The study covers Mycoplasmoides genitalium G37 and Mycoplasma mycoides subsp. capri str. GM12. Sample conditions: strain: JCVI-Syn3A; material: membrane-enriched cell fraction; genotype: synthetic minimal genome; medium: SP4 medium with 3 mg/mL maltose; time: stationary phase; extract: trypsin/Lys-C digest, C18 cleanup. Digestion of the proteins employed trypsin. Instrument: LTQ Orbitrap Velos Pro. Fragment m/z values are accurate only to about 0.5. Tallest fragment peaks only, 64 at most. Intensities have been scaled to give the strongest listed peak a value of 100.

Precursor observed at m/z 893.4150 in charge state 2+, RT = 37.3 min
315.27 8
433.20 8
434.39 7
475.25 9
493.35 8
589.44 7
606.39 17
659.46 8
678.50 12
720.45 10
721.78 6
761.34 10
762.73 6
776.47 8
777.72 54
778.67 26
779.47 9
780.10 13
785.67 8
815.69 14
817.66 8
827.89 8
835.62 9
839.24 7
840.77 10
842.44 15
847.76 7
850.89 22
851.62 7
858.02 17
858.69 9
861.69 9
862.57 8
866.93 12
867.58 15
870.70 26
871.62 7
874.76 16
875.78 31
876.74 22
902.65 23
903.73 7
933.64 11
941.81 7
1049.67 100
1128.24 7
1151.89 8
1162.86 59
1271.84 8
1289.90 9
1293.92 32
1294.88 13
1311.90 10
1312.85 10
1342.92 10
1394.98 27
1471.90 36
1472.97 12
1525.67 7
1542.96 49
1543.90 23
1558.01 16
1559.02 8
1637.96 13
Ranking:
  (+57.02)-GNYTMIFSHYAEAPK 65%
Peak assignments:
315.27 8 unassigned
433.20 8 unassigned
434.39 7 unassigned
475.25 9 unassigned
493.35 8 b4
589.44 7 unassigned
606.39 17 b5-18
659.46 8 unassigned
678.50 12 y6
720.45 10 b6-17
721.78 6 unassigned
761.34 10 unassigned
762.73 6 unassigned
776.47 8 unassigned
777.72 54 unassigned
778.67 26 unassigned
779.47 9 unassigned
780.10 13 unassigned
785.67 8 unassigned
815.69 14 y7
817.66 8 unassigned
827.89 8 unassigned
835.62 9 unassigned
839.24 7 unassigned
840.77 10 unassigned
842.44 15 unassigned
847.76 7 unassigned
850.89 22 unassigned
851.62 7 unassigned
858.02 17 unassigned
858.69 9 unassigned
861.69 9 unassigned
862.57 8 unassigned
866.93 12 unassigned
867.58 15 b7-17
870.70 26 unassigned
871.62 7 unassigned
874.76 16 unassigned
875.78 31 unassigned
876.74 22 unassigned
902.65 23 y8
903.73 7 y8 M+1
933.64 11 unassigned
941.81 7 unassigned
1049.67 100 y9
1128.24 7 unassigned
1151.89 8 unassigned
1162.86 59 y10
1271.84 8 b10
1289.90 9 unassigned
1293.92 32 y11
1294.88 13 y11 M+1
1311.90 10 unassigned
1312.85 10 unassigned
1342.92 10 b11
1394.98 27 y12
1471.90 36 b12
1472.97 12 b12 M+1
1525.67 7 unassigned
1542.96 49 b13
1543.90 23 b13 M+1
1558.01 16 y13
1559.02 8 y13 M+1
1637.96 13 unassigned